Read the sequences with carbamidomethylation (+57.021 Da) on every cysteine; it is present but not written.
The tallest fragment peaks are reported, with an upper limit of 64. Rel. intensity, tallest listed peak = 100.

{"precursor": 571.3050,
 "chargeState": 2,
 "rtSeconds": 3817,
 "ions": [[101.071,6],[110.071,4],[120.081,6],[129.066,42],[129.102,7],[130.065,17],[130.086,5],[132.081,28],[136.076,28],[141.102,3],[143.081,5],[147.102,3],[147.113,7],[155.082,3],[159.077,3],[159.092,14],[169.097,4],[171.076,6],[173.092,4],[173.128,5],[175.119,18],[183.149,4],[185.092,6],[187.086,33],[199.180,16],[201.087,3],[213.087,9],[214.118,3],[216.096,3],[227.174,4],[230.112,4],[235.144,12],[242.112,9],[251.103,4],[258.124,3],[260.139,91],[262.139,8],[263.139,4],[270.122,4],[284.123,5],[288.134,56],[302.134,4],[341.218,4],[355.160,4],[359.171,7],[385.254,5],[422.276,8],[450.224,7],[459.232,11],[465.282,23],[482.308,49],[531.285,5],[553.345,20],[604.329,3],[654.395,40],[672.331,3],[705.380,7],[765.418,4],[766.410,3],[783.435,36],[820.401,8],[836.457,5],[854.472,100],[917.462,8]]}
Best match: TWAETAPPLR (prob. 99%)
PTMs: none | Calculated mass: 1140.5928 Da | Backbone bonds with an ion: 7 of 9 | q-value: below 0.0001 | Protein: non-specific serine/threonine protein kinase (CHLRE_16g661100v5, A0A2K3CTL5) | Protein's organism: Chlamydomonas reinhardtii | Measured neutral mass: 1140.595 Da | Order taken from the database: T1-W2, P8-L9
Identified fragments: y1 +R at 175.12, y3 +PL at 385.25, y4 +P at 482.31, y5 +A at 553.35, y6 +T at 654.40, y7 +E at 783.44, y8 +A at 854.47, b2 +TW at 288.13, b3 +A at 359.17, y4-NH3 at 465.28, y7-H2O at 765.42, y7-NH3 at 766.41, y8-H2O at 836.46, b2-H2O at 270.12, a2 at 260.14, int(AP-CO) at 141.10, int(TA-H2O) at 155.08, int(AP) at 169.10, int(TA) at 173.09, int(AE) at 201.09, int(WA) at 258.12, int(AET-H2O) at 284.12, int(AET) at 302.13, immonium W at 159.09

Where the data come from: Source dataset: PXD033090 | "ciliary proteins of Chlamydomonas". Sample from Chlamydomonas reinhardtii. Conditions of this sample: strain: 21gr (CC-1690, mt+); genotype: wild type; material: cilia. Protease: trypsin. The peptide ions were fragmented by HCD; the mass spectrometer was Q Exactive HF.